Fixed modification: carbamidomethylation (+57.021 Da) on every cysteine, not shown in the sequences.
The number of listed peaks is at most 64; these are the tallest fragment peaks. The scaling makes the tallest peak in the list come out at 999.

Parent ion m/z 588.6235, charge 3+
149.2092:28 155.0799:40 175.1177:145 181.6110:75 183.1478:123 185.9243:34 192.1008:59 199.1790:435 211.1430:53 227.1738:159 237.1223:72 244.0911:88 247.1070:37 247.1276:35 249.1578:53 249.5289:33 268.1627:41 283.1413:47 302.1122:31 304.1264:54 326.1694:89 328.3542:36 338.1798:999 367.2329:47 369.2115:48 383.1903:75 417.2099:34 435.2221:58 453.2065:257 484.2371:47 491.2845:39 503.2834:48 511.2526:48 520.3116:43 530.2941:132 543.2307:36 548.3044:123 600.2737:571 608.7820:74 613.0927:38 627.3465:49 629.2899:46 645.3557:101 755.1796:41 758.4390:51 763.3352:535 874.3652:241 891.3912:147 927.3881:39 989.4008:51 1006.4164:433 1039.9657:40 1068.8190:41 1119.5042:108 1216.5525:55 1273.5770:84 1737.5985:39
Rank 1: IIYTGPIDQYFDYR
Probability: 99%
Modifications: none
Molecular formula: C84H118N18O24
Share of listed intensity explained: 83%
Cleavages seen: 11 of 13
Observed mass: 1762.849 Da
Order not shown by the fragments: Y3-T4
Interpreted peaks: {"internal-GP": 155.08, "y1": 175.12, "internal-PI-CO": 183.15, "a2": 199.18, "internal-PI": 211.14, "b2": 227.17, "internal-DQ": 244.09, "internal-GPI": 268.16, "internal-PID": 326.17, "y2": 338.18, "internal-TGPI": 369.21, "internal-GPID": 383.19, "internal-IYTG": 435.22, "y3": 453.21, "b4": 491.28, "a5": 520.31, "b5-H2O": 530.29, "b5": 548.30, "y4": 600.27, "y9++": 608.78, "b6-H2O": 627.35, "b6": 645.36, "b7": 758.44, "y5": 763.34, "y6-NH3": 874.37, "y6": 891.39, "y7-NH3": 989.40, "y7": 1006.42, "y8": 1119.50, "y9": 1216.55, "y10": 1273.58}

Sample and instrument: The proteins underwent trypsin digestion. Instrument used: Orbitrap Fusion Lumos. Fragmentation used: HCD.